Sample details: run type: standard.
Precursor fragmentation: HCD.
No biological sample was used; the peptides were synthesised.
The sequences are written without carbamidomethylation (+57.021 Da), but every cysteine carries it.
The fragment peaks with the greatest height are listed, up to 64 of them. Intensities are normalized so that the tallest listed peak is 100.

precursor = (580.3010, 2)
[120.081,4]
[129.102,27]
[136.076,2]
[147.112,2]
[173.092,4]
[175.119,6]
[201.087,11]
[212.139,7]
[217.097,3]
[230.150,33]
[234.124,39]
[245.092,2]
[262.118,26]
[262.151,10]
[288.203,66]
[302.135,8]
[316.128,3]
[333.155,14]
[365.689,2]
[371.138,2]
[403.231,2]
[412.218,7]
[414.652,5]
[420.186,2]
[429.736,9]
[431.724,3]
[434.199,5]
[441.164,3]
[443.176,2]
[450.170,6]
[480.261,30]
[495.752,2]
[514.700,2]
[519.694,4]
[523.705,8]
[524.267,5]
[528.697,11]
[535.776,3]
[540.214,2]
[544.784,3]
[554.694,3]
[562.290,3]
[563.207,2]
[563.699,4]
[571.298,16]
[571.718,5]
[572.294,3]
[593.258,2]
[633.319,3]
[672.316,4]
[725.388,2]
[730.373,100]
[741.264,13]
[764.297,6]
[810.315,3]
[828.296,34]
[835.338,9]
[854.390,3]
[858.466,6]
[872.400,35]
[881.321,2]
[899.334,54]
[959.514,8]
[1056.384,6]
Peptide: AETKPTEDLR, probability 0.99
Theoretical neutral mass: 1158.5881 Da; Precursor mass error: -0.5 ppm; Explained intensity: 51%; Bond coverage: 8 of 9; Observed mass: 1158.587 Da
Fragment annotation: {"730.37": "y6", "288.20": "y2", "872.40": "b8", "230.15": "int(TK)", "480.26": "y8++", "571.30": "precursor-H2O++", "201.09": "b2", "429.74": "y7++", "959.51": "y8", "302.14": "b3", "212.14": "int(TK-H2O)", "412.22": "b4-H2O", "175.12": "y1", "858.47": "y7", "173.09": "a2", "535.78": "y9-H2O++", "544.78": "y9++", "854.39": "b8-H2O", "633.32": "y5", "443.18": "int(PTED)", "365.69": "y6++", "403.23": "y3"}